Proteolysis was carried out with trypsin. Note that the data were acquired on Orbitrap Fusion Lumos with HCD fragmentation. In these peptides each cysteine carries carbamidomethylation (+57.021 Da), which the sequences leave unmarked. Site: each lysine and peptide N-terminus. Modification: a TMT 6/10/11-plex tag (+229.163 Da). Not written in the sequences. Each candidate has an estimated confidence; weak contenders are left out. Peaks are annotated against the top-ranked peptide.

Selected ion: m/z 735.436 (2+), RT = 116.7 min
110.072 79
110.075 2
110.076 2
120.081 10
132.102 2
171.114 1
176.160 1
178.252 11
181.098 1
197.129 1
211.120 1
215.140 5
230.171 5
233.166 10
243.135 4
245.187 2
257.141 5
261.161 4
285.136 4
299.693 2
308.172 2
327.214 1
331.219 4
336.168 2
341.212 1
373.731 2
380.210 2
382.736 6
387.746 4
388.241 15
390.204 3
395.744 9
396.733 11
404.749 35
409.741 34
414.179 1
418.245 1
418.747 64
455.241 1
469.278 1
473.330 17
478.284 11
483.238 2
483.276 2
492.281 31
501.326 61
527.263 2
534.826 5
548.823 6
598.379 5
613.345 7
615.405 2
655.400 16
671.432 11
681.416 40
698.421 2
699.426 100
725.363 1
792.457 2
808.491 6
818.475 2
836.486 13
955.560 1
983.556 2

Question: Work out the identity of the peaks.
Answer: 132.10: y1, 245.19: y2, 331.22: b1, 388.24: b2, 501.33: b3, 598.38: b4, 699.43: b5, 836.49: b6, 418.75: b6++, 983.56: b7, 492.28: b7++, 548.82: b8++, 613.35: b9++, 681.42: b5-H2O, 818.48: b6-H2O, 409.74: b6-H2O++, 483.28: b7-H2O++, 473.33: a3, 671.43: a5, 808.49: a6, 955.56: a7, 171.11: int(GI), 215.14: int(IE-CO), 233.17: int(FI-CO), 243.14: int(IE), 257.14: int(HF-CO), 261.16: int(FI), 285.14: int(HF), 336.17: int(PTH), 390.20: int(FIE), 483.24: int(PTHF), 527.26: int(HFIE), 725.36: int(PTHFIE), 110.07: imm. H, 120.08: imm. F, 230.17: cleaved tag

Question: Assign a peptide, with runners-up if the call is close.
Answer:
* TGIPTHFIELL	99%

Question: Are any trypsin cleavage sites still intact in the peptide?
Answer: Missed cleavages: none.

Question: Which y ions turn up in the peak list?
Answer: y1 and y2.

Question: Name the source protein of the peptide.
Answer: Phosphoribosylaminoimidazole-succinocarboxamide synthase (purC, B8FP01), residues 64 to 74.